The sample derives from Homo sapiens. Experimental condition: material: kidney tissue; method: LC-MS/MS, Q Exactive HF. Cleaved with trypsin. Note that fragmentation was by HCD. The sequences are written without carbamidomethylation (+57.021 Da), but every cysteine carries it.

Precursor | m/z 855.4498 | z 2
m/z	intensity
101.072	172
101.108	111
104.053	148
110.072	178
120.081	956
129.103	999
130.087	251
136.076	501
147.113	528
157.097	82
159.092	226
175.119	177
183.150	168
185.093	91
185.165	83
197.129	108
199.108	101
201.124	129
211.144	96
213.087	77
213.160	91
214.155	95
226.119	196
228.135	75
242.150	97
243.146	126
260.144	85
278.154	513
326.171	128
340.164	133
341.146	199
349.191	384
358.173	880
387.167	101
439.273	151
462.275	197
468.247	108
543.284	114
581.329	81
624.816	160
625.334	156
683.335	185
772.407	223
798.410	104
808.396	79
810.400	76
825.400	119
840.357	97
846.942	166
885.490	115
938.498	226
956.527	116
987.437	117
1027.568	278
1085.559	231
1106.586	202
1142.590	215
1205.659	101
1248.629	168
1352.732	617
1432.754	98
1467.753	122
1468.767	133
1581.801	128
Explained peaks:
147.113	y1
278.154	y2
349.191	y3
462.275	y4
625.334	y5
772.407	y6
885.490	y7
956.527	y8
1027.568	y9
1142.590	y10
1352.732	y12
1467.753	y13
1581.801	y14
243.146	b2
358.173	b3
683.335	b6
938.498	b9
1085.559	b10
543.284	b10^2
1248.629	b11
624.816	b11^2
1432.754	b13
129.103	y1-H2O
130.087	y1-NH3
260.144	y2-H2O
226.119	b2-NH3
340.164	b3-H2O
341.146	b3-NH3
101.108	a1
846.942	precursor-NH3^2
183.150	int PL-CO
185.093	int DP-CO
211.144	int PL
213.087	int DP
326.171	int DPL
468.247	int PLDAA
581.329	int PLDAAI
104.053	imm(M)
120.081	imm(F)
136.076	imm(Y)
1468.767	y13 M+1
Peptide matches:
1) KNDPLDAAIFYLAMK (confidence 99%)
Modifications: none
Calculated mass: 1708.8858 Da
Error: -0.5 ppm
Explained intensity: 79%
Cleavages seen: 13 of 14
From protein: DmX-like protein 1 (DMXL1, Q9Y485)
Organism: Homo sapiens
Stretches of unproven order: P4-L5